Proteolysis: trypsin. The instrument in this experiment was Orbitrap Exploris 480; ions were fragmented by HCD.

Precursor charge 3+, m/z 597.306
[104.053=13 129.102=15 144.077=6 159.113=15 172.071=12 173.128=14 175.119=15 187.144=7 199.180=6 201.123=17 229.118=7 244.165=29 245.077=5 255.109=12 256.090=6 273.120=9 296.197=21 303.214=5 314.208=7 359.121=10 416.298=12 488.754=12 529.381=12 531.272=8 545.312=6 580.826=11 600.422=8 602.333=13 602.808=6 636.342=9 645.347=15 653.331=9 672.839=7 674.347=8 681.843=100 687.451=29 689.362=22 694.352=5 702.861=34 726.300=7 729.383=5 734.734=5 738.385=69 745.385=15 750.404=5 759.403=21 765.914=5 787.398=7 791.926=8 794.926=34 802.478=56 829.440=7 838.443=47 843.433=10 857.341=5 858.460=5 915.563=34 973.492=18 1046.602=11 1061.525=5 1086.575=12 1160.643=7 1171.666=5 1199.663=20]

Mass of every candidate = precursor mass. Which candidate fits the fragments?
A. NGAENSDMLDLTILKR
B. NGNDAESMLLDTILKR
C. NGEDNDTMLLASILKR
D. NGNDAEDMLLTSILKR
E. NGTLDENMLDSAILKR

Option E.

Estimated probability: 0.90
What each peak is: 175.12 y1 | 303.21 y2 | 416.30 y3 | 529.38 y4 | 600.42 y5 | 687.45 y6 | 802.48 y7 | 915.56 y8 | 1046.60 y9 | 1160.64 y10 | 580.83 y10²⁺ | 645.35 y11²⁺ | 702.86 y12²⁺ | 759.40 y13²⁺ | 838.44 y15²⁺ | 172.07 b2 | 273.12 b3 | 636.34 y11-H2O²⁺ | 694.35 y12-NH3²⁺ | 750.40 y13-H2O²⁺ | 255.11 b3-H2O | 256.09 b3-NH3 | 726.30 b7-H2O | 857.34 b8-H2O | 144.08 a2 | 201.12 int(LD-CO) | 229.12 int(LD) | 245.08 int(DE) | 359.12 int(DEN) | 104.05 M immonium
Looks chimeric with: SVTRTEALDLIKDGTVSGGMIPK, charge 4, m/z 597.83; its peaks: 244.17 y2 | 545.31 y5 | 602.33 y6 | 674.35 b6 | 689.36 y7 | 745.39 b7 | 973.49 b9 | 1061.53 y11 | 1086.58 b10 | 1199.66 b11